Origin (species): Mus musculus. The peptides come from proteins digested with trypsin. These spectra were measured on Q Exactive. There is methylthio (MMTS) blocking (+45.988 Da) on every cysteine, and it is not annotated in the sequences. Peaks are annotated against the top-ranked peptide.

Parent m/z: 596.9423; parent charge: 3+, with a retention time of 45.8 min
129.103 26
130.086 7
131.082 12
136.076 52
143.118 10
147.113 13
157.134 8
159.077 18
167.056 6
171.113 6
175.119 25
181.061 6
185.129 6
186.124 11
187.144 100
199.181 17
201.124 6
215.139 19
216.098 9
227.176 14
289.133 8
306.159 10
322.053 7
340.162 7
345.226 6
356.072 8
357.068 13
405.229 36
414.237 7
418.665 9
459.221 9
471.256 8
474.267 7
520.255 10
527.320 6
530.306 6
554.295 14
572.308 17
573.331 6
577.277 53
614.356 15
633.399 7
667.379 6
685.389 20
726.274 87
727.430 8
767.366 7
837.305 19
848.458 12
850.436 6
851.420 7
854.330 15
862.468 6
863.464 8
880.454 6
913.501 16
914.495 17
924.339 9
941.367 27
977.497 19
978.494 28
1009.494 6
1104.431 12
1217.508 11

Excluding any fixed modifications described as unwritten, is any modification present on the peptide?
Nope.

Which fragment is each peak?
y1 +R 175.119, y2 +M 306.159, y3 +V 405.229, y4 +D 520.255, y5 +G 577.277, y6 +C 726.274, y7 +Q 854.330, y8 +S 941.367, y9 +Y 1104.431, y10 +L 1217.508, b2 +TG 159.077, b5 +DGK 459.221, b6 +I 572.308, b7 +L 685.389, b8 +Y 848.458, y2-NH3 289.133, y7-NH3 837.305, y7-H2O++ 418.665, y8-NH3 924.339, b6-H2O 554.295, b7-H2O 667.379, a2 131.082, int. GK 186.124, int. IL-CO 199.181, int. SQ 216.098, int. IL 227.176, int. CGD 322.053, int. DGKI 414.237, immonium Y 136.076

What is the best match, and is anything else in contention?
1. TGDGKILYSQCGDVMR	0.99